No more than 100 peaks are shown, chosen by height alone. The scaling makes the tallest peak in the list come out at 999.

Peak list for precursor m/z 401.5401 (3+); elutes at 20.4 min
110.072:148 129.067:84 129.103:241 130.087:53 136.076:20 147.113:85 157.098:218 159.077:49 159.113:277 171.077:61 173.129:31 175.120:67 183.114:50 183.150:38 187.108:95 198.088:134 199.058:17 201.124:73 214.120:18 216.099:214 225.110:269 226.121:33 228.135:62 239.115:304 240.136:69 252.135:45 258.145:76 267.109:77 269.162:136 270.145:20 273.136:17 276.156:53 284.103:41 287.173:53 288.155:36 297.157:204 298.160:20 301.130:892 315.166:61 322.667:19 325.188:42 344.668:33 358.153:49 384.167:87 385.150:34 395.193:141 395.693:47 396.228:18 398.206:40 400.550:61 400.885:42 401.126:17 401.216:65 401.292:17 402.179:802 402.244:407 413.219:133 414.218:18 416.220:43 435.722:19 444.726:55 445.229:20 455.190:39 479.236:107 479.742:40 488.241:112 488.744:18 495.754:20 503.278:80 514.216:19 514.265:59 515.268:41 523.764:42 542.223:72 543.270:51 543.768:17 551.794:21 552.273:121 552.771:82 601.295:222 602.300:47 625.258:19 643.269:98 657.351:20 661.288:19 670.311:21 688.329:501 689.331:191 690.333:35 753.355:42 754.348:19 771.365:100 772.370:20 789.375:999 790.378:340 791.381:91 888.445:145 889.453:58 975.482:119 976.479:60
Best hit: VGASVTSSTHEK - almost certain
Formula: C49H83N15O20; Calculated monoisotopic mass: 1201.5939 Da; Bond coverage: 11 of 11; Protein match: DNA-directed RNA polymerase III subunit RPC2 (POLR3B, Q9NW08); Residues: 199-210; Protein's organism: Homo sapiens; Precursor neutral mass: 1201.598 Da; Residues the ladder does not order: none
Fragment annotation:
- 110.072: immonium H
- 129.067: int GA
- 129.103: a2
- 130.087: y1-17
- 147.113: y1
- 157.098: b2
- 159.077: int AS
- 159.113: int SV-28
- 173.129: int VT-28
- 183.114: int VT-18
- 187.108: int SV
- 198.088: int GAS-18
- 201.124: int VT
- 216.099: int GAS
- 228.135: b3
- 239.115: int TH
- 258.145: y2-18
- 267.109: int HE
- 270.145: int SVT-18
- 276.156: y2
- 287.173: a4
- 288.155: int SVT
- 297.157: b4-18
- 298.160: b4-18 iso1
- 315.166: b4
- 344.668: y6^2
- 395.193: y7^2
- 395.693: y7^2 iso1
- 396.228: b5-18
- 413.219: y3
- 435.722: y8-18^2
- 444.726: y8^2
- 445.229: y8^2 iso1
- 455.190: int STHE
- 479.236: y9-18^2
- 479.742: y9-18^2 iso1
- 488.241: y9^2
- 488.744: y9^2 iso1
- 514.265: y4
- 515.268: y4 iso1
- 523.764: y10^2
- 543.270: y11-18^2
- 543.768: y11-18^2 iso1
- 552.273: y11^2
- 552.771: y11^2 iso1
- 601.295: y5
- 602.300: y5 iso1
- 670.311: y6-18
- 688.329: y6
- 689.331: y6 iso1
- 690.333: y6 iso2
- 771.365: y7-18
- 772.370: y7-18 iso1
- 789.375: y7
- 790.378: y7 iso1
- 791.381: y7 iso2
- 888.445: y8
- 889.453: y8 iso1
- 975.482: y9
- 976.479: y9 iso1

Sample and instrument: Organism of origin: Homo sapiens. Fragmentation | HCD.